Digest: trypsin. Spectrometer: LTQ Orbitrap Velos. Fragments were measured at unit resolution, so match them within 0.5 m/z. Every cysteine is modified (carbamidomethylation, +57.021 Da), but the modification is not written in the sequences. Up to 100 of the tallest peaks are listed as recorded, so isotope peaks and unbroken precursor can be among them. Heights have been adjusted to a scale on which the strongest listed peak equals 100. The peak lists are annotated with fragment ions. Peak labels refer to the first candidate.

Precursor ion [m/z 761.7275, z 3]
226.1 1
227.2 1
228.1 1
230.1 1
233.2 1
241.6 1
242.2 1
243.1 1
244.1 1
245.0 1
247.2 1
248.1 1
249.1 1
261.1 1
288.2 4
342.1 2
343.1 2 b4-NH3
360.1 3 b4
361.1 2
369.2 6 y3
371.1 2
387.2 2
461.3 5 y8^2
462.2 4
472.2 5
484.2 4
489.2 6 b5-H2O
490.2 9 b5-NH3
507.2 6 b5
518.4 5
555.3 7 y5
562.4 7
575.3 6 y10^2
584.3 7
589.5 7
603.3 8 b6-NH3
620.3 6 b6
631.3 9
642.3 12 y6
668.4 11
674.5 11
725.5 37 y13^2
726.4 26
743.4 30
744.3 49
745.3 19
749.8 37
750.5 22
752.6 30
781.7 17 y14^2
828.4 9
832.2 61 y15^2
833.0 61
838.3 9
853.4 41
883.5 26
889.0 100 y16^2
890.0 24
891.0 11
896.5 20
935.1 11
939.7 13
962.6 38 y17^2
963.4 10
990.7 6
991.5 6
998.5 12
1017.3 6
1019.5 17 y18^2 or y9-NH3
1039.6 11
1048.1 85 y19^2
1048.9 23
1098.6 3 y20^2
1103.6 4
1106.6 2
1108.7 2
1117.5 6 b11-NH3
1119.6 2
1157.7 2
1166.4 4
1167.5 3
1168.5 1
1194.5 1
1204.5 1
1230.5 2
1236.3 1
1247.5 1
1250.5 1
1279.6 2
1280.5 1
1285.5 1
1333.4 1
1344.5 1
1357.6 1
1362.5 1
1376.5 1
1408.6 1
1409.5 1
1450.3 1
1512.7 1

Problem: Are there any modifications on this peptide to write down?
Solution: Yes - a SILAC label on K14 and a heavy SILAC label on R21.

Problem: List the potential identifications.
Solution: STGNFLTLTQAIDK[Label:2H(4)]FSADGMR[Label:13C(6)]
Certainty: 0.99